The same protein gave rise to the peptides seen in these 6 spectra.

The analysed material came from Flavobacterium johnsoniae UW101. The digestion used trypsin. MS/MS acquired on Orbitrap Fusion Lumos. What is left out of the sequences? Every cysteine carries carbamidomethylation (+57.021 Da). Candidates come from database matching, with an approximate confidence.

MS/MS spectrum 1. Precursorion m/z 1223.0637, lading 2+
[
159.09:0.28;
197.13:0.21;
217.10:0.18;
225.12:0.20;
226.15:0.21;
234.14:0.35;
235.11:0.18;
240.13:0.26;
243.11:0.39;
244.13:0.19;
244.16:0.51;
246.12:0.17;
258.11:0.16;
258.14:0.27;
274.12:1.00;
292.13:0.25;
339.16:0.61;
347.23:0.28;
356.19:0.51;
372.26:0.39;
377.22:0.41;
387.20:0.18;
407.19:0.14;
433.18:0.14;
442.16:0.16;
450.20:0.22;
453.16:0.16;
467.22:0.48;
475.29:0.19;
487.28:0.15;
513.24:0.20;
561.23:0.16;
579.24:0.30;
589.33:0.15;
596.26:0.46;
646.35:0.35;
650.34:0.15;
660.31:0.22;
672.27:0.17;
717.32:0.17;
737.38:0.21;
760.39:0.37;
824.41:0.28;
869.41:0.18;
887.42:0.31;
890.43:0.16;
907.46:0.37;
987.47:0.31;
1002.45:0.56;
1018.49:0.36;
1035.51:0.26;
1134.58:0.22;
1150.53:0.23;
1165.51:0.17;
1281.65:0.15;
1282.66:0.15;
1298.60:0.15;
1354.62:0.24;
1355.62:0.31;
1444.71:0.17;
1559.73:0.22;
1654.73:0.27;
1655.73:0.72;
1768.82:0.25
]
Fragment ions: 274.12 b3-H2O, 244.16 y2, 372.26 y3, 987.47 y8, 1355.62 y11 isotope, 159.09 imm W, 824.41 y7, 1654.73 y14, 258.14 SGI internal, 240.13 SGI-H2O internal, 292.13 b3, 1354.62 y11, 1150.53 y9, 660.31 b6-H2O, 226.15 y2-H2O, 737.38 y6, 387.20 b4-H2O, 217.10 b2-H2O, 235.11 b2, 453.16 SSYD internal, 561.23 FYYS internal, 487.28 y4, 650.34 y5, 407.19 YDK internal
Proposed peptides:
1) FSGISWLGNEGFYYSSYDKPK	99%

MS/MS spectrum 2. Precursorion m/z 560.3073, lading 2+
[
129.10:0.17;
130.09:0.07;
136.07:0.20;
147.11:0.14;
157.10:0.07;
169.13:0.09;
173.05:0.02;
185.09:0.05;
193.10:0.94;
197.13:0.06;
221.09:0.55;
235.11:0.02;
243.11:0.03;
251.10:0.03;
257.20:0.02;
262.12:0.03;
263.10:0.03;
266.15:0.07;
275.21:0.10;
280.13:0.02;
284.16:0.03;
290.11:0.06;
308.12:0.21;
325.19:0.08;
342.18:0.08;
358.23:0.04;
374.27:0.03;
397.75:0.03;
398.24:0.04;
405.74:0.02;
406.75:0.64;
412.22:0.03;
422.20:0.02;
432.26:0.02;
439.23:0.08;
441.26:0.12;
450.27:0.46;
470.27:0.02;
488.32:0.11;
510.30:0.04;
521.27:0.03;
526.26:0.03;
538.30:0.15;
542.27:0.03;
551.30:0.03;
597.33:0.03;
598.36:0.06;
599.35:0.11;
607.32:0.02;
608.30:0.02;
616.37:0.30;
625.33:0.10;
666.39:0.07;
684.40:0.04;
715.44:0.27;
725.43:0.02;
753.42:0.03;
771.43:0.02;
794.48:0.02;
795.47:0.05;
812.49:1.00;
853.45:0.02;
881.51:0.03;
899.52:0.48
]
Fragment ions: 812.49 y7, 193.10 a2, 406.75 y7^2, 221.09 b2, 899.52 y8, 450.27 y8^2, 616.37 y5, 715.44 y6, 308.12 b3, 136.07 imm Y, 129.10 y1-H2O, 538.30 PVQNV internal, 147.11 y1, 441.26 y8-H2O^2, 488.32 y4, 599.35 y5-NH3, 275.21 y2, 169.13 PV-CO internal, 325.19 PVQ internal, 439.23 PVQN internal, 342.18 VQN internal, 666.39 PVQNVK internal, 157.10 SP-CO internal, 130.09 y1-NH3, 266.15 SPV-H2O internal, 197.13 PV internal, 290.11 b3-H2O, 185.09 SP internal, 795.47 y7-NH3, 398.24 y7-NH3^2, 358.23 y6^2, 881.51 y8-H2O, 251.10 YS internal, 284.16 SPV internal, 374.27 y3, 243.11 QN internal, 551.30 parent-H2O^2, 412.22 SPVQ internal, 257.20 y2-H2O, 470.27 QNVK internal, 280.13 a3
Proposed peptides:
1) GYSPVQNVKK	99%

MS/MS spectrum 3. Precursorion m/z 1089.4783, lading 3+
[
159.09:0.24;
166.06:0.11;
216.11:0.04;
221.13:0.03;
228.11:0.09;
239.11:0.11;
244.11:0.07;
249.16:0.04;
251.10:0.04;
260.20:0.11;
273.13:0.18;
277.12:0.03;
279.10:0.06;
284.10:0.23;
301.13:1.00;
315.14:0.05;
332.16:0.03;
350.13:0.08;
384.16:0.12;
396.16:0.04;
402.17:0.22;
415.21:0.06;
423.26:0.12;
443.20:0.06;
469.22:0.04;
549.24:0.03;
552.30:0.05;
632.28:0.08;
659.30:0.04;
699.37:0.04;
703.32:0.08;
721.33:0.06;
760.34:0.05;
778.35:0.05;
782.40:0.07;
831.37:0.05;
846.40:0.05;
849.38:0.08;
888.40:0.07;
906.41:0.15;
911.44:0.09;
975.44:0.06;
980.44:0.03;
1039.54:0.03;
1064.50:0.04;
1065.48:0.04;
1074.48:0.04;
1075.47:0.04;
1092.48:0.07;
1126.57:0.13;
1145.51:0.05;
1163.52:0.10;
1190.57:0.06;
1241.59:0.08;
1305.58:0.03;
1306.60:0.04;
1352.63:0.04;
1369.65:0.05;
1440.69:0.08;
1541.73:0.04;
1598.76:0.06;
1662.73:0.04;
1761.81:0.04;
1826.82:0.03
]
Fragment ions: 301.13 b2, 159.09 imm W, 402.17 b3, 273.13 a2, 906.41 b9, 1126.57 y9-CH4SO, 423.26 y3, 384.16 b3-H2O, 260.20 y2, 239.11 HT internal, 1163.52 b11, 911.44 y7-CH4SO, 849.38 b8, 1241.59 y10-CH4SO, 350.13 AYD internal, 632.28 b5-H2O, 703.32 b6-H2O, 1440.69 y12-CH4SO, 1092.48 b10, 888.40 b9-H2O, 782.40 y6-CH4SO, 244.11 GW internal, 975.44 y7, 1190.57 y9, 1598.76 y14-CH4SO, 721.33 b6, 279.10 YD internal, 846.40 y6, 1369.65 y11-CH4SO, 831.37 b8-H2O, 552.30 y4, 315.14 AGW internal, 760.34 b7-H2O, 778.35 b7, 1145.51 b11-H2O, 251.10 YD-CO internal, 1075.47 b10-H2O isotope, 699.37 y5, 1761.81 y15-CH4SO, 216.11 GW-CO internal, 1074.48 b10-H2O, 277.12 FE internal, 1305.58 y10, 1039.54 y8-CH4SO, 549.24 b4
Proposed peptides:
1) YHTFTAGAGWAYDYGTAQDSKEM[Oxidation]FEYLK	99%

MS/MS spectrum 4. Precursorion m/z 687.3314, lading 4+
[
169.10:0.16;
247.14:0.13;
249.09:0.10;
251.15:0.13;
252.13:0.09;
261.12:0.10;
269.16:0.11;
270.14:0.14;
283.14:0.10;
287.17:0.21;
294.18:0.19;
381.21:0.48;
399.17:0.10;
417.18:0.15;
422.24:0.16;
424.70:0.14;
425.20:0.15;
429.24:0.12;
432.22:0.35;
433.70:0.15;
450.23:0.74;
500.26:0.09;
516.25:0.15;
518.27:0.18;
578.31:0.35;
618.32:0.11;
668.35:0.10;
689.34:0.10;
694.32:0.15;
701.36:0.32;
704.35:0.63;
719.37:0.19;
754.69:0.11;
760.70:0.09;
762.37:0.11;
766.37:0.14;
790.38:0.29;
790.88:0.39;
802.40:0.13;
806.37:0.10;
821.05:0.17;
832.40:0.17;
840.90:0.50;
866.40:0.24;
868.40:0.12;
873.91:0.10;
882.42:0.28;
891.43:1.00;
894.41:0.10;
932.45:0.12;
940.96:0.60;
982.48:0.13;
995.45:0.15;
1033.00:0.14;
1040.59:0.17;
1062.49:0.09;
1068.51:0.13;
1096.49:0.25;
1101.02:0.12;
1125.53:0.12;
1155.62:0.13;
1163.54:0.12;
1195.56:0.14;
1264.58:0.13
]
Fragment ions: 891.43 y16^2, 450.23 b4, 704.35 y12^2, 940.96 y17^2, 840.90 y15^2, 381.21 y3, 790.88 y14^2 isotope, 432.22 b4-H2O, 578.31 y10^2, 701.36 b7-H2O, 790.38 y14^2, 882.42 y16-H2O^2, 866.40 b8, 287.17 b3, 294.18 y2, 719.37 b7, 518.27 y4, 1040.59 y9, 422.24 a4, 169.10 PA internal, 425.20 b8-H2O^2 isotope, 433.70 b8^2, 417.18 PATM[Oxidation] internal, 516.25 PATM[Oxidation]V internal, 766.37 y21^3, 424.70 b8-H2O^2, 270.14 b3-NH3, 1155.62 y10, 802.40 b8-CH4SO, 932.45 y17-NH3^2, 269.16 b3-H2O, 618.32 b6, 261.12 YP internal, 249.09 TM[Oxidation] internal, 668.35 y6-H2O, 500.26 y4-H2O
Proposed peptides:
1) GTKYPATM[Oxidation]VTTGDHDDRVVPAHSFK	99%

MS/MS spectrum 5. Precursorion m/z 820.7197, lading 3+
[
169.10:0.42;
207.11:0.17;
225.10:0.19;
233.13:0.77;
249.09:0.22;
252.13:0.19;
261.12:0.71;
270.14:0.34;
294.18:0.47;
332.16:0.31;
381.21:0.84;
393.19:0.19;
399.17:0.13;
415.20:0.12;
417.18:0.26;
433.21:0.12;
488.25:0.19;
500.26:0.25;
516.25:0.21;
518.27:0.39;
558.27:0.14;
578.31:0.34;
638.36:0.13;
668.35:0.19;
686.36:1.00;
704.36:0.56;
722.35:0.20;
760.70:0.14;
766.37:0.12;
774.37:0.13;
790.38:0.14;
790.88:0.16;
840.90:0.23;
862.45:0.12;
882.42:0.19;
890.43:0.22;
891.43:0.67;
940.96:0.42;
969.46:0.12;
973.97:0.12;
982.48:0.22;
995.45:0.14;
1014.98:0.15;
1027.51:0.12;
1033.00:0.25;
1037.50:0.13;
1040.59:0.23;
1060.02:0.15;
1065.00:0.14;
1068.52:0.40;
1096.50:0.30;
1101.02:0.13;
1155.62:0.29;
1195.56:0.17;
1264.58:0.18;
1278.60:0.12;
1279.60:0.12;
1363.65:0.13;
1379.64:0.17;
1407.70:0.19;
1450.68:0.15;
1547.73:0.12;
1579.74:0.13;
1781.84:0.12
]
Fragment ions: 686.36 y6, 381.21 y3, 233.13 a2, 261.12 b2, 891.43 y16^2, 704.36 y12^2, 294.18 y2, 940.96 y17^2, 169.10 PA internal, 518.27 y4, 578.31 y10^2, 270.14 PAT internal, 332.16 b3, 1155.62 y10, 417.18 PATM[Oxidation] internal, 1033.00 y19-CH4SO^2, 500.26 y4-H2O, 840.90 y15^2, 1040.59 y9, 249.09 TM[Oxidation] internal, 516.25 b5-CH4SO, 225.10 HS internal, 668.35 y6-H2O, 252.13 PAT-H2O internal, 1407.70 y12, 393.19 PAHS internal, 882.42 y16-H2O^2, 790.88 y14^2 isotope, 790.38 y14^2, 1065.00 y19^2, 1579.74 y14, 415.20 b4-H2O, 433.21 b4, 766.37 y21^3, 1781.84 y16
Proposed peptides:
1) YPATM[Oxidation]VTTGDHDDRVVPAHSFK	99%

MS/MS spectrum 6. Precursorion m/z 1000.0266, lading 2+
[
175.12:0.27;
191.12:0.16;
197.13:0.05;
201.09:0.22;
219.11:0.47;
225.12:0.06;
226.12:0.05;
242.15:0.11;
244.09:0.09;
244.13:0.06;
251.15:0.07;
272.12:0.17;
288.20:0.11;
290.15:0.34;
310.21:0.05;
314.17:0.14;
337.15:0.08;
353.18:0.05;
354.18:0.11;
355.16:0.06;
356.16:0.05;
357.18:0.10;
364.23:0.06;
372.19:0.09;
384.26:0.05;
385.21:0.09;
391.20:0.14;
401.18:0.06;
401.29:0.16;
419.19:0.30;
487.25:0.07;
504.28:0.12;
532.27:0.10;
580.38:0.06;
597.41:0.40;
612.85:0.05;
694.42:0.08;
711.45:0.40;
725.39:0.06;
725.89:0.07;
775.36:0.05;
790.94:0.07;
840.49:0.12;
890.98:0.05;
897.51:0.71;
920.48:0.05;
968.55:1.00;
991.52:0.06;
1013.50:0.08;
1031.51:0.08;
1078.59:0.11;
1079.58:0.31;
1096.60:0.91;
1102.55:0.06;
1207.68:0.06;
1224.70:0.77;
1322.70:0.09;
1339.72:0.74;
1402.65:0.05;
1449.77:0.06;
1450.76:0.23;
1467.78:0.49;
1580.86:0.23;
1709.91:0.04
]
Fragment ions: 968.55 y9, 1096.60 y10, 1224.70 y11, 1339.72 y12, 897.51 y8, 1467.78 y13, 219.11 b2, 597.41 y5, 711.45 y6, 290.15 b3, 1079.58 y10-NH3, 419.19 b4, 175.12 y1, 1450.76 y13-NH3, 1580.86 y14, 201.09 AE internal, 272.12 AAE internal, 191.12 a2, 401.29 y3, 391.20 a4, 314.17 AEL internal, 840.49 y7, 504.28 a5, 288.20 y2, 242.15 LQ internal, 1078.59 y10-H2O, 357.18 LQD internal, 532.27 b5, 372.19 QDK internal, 385.21 AAEL internal, 1322.70 y12-NH3, 244.09 QD internal, 1031.51 b9, 1013.50 b9-H2O, 694.42 y6-NH3, 790.94 y14^2, 725.89 y13-NH3^2, 244.13 DK internal, 1102.55 b10, 580.38 y5-NH3, 1207.68 y11-NH3, 401.18 b4-H2O, 991.52 parent-NH3^2, 725.39 y13-H2O^2, 1449.77 y13-H2O, 1402.65 b13, 775.36 b7, 384.26 y3-NH3, 890.98 y16^2, 612.85 y11^2, 310.21 PVL internal, 197.13 PV internal, 1709.91 y15
Proposed peptides:
1) FAAELQDKQAGENPVLIR	99%

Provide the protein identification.
prolyl oligopeptidase (Fjoh_1313, A5FKD2).

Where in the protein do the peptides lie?
FSGISWLGNEGFYYSSYDKPK (187-207), YHTFTAGAGWAYDYGTAQDSKEMFEYLK (581-608), GYSPVQNVKK (609-618), GTKYPATMVTTGDHDDRVVPAHSFK (619-643), YPATMVTTGDHDDRVVPAHSFK (622-643), FAAELQDKQAGENPVLIR (644-661).

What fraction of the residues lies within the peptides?
102 of 700 residues (15%).